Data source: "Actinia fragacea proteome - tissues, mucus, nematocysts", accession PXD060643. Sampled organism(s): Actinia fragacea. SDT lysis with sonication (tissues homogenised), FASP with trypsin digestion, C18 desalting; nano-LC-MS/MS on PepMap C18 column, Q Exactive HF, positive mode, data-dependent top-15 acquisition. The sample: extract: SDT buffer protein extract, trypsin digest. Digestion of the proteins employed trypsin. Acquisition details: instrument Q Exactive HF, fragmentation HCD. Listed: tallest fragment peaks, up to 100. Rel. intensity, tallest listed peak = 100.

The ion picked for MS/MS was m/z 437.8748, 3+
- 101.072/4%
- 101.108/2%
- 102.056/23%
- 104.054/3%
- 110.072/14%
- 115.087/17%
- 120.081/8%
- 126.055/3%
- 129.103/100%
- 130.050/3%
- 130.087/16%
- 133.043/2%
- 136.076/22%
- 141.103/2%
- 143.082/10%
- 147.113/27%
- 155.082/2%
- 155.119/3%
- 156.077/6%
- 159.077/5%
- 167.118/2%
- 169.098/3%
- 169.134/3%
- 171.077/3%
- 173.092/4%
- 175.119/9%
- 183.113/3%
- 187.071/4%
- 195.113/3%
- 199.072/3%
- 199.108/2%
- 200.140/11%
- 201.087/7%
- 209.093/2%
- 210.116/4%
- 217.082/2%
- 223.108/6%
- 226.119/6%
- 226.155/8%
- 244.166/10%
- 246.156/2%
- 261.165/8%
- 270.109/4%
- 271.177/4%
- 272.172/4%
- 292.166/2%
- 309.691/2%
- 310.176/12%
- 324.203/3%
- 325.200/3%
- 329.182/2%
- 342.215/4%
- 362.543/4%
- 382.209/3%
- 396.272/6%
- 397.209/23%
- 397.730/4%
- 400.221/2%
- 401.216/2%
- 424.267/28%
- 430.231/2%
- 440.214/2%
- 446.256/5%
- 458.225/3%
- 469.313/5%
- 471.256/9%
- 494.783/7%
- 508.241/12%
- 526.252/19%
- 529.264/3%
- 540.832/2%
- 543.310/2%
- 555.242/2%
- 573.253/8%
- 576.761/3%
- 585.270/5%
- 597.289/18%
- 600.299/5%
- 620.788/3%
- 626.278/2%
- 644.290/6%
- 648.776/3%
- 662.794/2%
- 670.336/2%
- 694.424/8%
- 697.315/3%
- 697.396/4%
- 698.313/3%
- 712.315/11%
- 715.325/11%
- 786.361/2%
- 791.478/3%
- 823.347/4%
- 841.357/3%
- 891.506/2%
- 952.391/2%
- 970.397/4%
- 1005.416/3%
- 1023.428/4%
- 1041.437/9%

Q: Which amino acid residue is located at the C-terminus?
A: It is lysine (K).

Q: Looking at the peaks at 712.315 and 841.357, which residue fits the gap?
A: A residue mass of 129.043, that of glutamate (E), matches the observed gap of 129.042.

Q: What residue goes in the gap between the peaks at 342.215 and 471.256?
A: The gap equals 129.041 and corresponds to glutamate (E), which has a residue mass of 129.043.

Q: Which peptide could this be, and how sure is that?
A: AAKAEEDAESYK
Probability: 99%

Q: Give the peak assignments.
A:
m/z 147.11: y1
m/z 310.18: y2
m/z 397.21: y3
m/z 199.11: y3++
m/z 526.25: y4
m/z 597.29: y5
m/z 712.32: y6
m/z 841.36: y7
m/z 970.40: y8
m/z 1041.44: y9
m/z 585.27: y10++
m/z 620.79: y11++
m/z 143.08: b2
m/z 271.18: b3
m/z 342.22: b4
m/z 471.26: b5
m/z 600.30: b6
m/z 715.33: b7
m/z 786.36: b8
m/z 129.10: y1-H2O
m/z 130.09: y1-NH3
m/z 292.17: y2-H2O
m/z 508.24: y4-H2O
m/z 823.35: y7-H2O
m/z 952.39: y8-H2O
m/z 1023.43: y9-H2O
m/z 576.76: y10-NH3++
m/z 324.20: b4-H2O
m/z 697.32: b7-H2O
m/z 115.09: a2
m/z 329.18: internal-KAE
m/z 400.22: internal-AKAE
m/z 458.23: internal-KAEE
m/z 101.11: immonium K
m/z 102.06: immonium E
m/z 136.08: immonium Y

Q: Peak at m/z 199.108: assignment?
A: m/z 199.108 is labelled y3++, which refers to the last 3 residues (SYK), charge 2+.

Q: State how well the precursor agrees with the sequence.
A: m/z calculated: 437.8736. Resulting error: +2.7 ppm.

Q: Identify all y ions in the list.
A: y1, y2, y3, y4, y5, y6, y7, y8, y9, y10 and y11.

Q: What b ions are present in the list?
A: b2, b3, b4, b5, b6, b7 and b8.